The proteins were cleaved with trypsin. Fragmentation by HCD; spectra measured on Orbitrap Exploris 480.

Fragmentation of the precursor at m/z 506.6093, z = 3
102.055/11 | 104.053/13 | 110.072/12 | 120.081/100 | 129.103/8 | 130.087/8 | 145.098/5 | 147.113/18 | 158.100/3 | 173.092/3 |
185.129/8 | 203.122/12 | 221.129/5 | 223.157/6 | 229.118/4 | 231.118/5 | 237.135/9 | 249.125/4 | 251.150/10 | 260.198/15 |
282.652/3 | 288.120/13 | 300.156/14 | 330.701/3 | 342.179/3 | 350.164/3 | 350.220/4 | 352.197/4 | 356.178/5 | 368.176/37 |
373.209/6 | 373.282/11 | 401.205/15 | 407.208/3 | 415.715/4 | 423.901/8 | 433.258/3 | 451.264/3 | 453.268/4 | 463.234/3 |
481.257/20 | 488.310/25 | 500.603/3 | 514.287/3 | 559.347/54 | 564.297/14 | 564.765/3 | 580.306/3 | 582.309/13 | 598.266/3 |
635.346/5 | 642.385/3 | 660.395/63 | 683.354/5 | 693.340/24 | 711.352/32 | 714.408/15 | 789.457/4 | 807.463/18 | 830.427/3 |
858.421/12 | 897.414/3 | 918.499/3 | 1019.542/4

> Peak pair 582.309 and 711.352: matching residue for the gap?
The step is 129.043; glutamate (E) has residue mass 129.043 and matches it.

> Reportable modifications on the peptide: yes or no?
No, there is none to report.

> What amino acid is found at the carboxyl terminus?
Lysine (K).

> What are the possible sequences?
MVHITEFTADLIK
Probability: 99%
Alternatives: n/a

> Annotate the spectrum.
ion	m/z
imm(F)	120.08
y6	660.40
y5	559.35
b3	368.18
b6	711.35
y4	488.31
b6-H2O	693.34
b4	481.26
y1	147.11
y7	807.46
internal-TADL	401.21
y2	260.20
b5-H2O	564.30
internal-ADL	300.16
internal-TAD	288.12
imm(M)	104.05
b5	582.31
a2	203.12
b7	858.42
imm(H)	110.07
imm(E)	102.06
y3	373.28
internal-HI	251.15
internal-VH	237.14
y1-H2O	129.10
y1-NH3	130.09
internal-HI-CO	223.16
internal-TA-CO	145.10
b6²⁺	356.18
y11-H2O²⁺	635.35
internal-FT-CO	221.13
a6	683.35
b2	231.12
internal-DL	229.12
y9-H2O	1019.54
internal-VHI	350.22
y7-H2O	789.46
a4	453.27
internal-FT	249.13
internal-HIT	352.20
b5-H2O²⁺	282.65
y6²⁺	330.70
internal-TA	173.09
y6-H2O	642.39
internal-VHIT	451.26
a7	830.43
y8-H2O	918.50
b3-H2O	350.16
parent-H2O³⁺	500.60

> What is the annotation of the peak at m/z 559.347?
The ion observed at m/z 559.347 is y5. It represents the last 5 residues (ADLIK), charge 1+.

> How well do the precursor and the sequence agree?
The calculated m/z equals 506.6059; accordingly, the error equals +6.7 ppm.